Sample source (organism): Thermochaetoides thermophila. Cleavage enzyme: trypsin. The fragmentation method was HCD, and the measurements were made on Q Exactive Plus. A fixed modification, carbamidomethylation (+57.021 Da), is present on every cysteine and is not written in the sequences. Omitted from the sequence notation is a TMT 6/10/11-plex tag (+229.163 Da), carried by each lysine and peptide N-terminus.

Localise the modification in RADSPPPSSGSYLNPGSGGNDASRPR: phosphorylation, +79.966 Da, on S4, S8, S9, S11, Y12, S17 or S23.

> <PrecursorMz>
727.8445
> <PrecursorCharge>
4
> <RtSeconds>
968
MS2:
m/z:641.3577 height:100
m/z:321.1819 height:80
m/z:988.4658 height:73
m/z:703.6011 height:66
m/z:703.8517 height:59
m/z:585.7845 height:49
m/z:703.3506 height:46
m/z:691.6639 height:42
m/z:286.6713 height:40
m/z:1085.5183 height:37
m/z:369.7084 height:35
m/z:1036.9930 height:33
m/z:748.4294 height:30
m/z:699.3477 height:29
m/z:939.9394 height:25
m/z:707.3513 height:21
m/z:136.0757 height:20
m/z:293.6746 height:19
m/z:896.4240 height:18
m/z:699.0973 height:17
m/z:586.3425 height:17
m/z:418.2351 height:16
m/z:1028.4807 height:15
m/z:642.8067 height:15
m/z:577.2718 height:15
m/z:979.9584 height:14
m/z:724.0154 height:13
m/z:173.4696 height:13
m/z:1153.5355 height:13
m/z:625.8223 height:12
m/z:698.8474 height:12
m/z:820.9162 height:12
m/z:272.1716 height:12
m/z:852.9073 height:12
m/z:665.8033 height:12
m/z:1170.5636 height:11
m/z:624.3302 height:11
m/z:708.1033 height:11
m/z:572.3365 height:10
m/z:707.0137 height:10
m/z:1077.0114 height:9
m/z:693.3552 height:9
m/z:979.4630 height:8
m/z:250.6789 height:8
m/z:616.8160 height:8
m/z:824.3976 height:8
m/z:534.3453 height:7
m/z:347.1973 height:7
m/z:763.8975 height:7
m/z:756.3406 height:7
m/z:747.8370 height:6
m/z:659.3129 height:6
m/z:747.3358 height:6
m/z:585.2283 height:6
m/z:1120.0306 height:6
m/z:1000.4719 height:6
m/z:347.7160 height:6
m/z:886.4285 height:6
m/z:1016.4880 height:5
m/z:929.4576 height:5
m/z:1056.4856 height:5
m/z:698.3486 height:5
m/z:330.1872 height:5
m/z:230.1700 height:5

S4 accounts for y21(3+) at 691.6639, y20(2+) at 988.4658 and y22(2+) at 1085.5183, which S8 cannot do. S4, not S9, is consistent with y21(3+) at 691.6639, y20(2+) at 988.4658 and y22(2+) at 1085.5183. Placement on S4 fits y21(3+) at 691.6639, y20(2+) at 988.4658 and y22(2+) at 1085.5183; placement on S11 does not. S4 is the modified position, so the peptide reads RADS[Phospho]PPPSSGSYLNPGSGGNDASRPR.

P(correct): 0.99
Assigned peaks: y2 272.1716 | y5 586.3425 | y5(2+) 293.6746 | y9 929.4576 | y10 1016.4880 | y12 1170.5636 | y12(2+) 585.7845 | y13(2+) 642.8067 | y14(2+) 699.3477 | y16(2+) 824.3976 | y17(2+) 852.9073 | y18(2+) 896.4240 | y19(2+) 939.9394 | y20(2+) 988.4658 | y20(3+) 659.3129 | y21(2+) 1036.9930 | y21(3+) 691.6639 | y22(2+) 1085.5183 | y22(3+) 724.0154 | b3 572.3365 | b3(2+) 286.6713 | b12(2+) 756.3406 | y11-17 1056.4856 | y12-17 1153.5355 | y12-17(2+) 577.2718 | y20-18(2+) 979.4630 | y20-17(2+) 979.9584 | y21-17(2+) 1028.4807 | y22-17(2+) 1077.0114 | y23-98(2+) 1120.0306 | b4-98 641.3577 | b4-98(2+) 321.1819 | b5-98(2+) 369.7084 | b6-98(2+) 418.2351 | b11-98(2+) 625.8223 | b11-18(2+) 665.8033 | b12-98(2+) 707.3513 | b12-18(2+) 747.3358 | b13-98(2+) 763.8975 | b14-98(2+) 820.9162 | prec-98(4+) 703.3506 | imm(Y) 136.0757 | whole tag 230.1700 | prec-98(4+)+i 703.6011 | prec-98(4+)+2i 703.8517 | b12-18(2+)+i 747.8370